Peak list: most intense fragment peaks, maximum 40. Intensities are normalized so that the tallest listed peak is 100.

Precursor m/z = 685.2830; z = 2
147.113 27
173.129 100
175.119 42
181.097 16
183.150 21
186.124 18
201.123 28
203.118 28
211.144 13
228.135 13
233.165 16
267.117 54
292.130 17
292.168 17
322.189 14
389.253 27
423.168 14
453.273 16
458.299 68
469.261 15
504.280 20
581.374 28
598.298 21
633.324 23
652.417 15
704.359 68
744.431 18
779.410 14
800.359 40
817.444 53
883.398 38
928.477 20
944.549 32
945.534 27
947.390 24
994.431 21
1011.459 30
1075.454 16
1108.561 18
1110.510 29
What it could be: {"M[Oxidation]FQM[Oxidation]SDEFFR": "99%"}
PTMs: oxidation on M1 and oxidation on M4
Theoretical neutral mass: 1368.5479 Da
Source protein: Angiotensin-converting enzyme (BmAcer, Q9NDS8)
Organism: Bombyx mori
Precursor neutral mass: 1368.551 Da
Order not shown by the fragments: M1-F2, S5-D6
Matched peaks: 175.12 -> y(1) | 267.12 -> a(2) | 322.19 -> y(2) | 423.17 -> b(3) | 469.26 -> y(3) | 598.30 -> y(4) | 800.36 -> y(6) | 883.40 -> y(7)-CH4SO | 947.39 -> y(7) | 1011.46 -> y(8)-CH4SO | 1075.45 -> y(8)
Likely interfering peptide: SIYKPILEYQLAEDGGKK/3 at m/z 684.71, with 147.11 -> y(1) | 201.12 -> b(2) | 389.25 -> y(4) | 504.28 -> y(5) | 633.32 -> y(6) | 704.36 -> y(7) | 817.44 -> y(8) | 944.55 -> b(8) | 1108.56 -> y(10)

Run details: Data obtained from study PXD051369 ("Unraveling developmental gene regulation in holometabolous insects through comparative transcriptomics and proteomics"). Taxon: Bombyx mori. Experimental condition: material: whole animal; time: pupa, day 3 post-pupation; stage: pupa. Proteolysis: trypsin. Instrument: Orbitrap Exploris 480; fragmentation: HCD.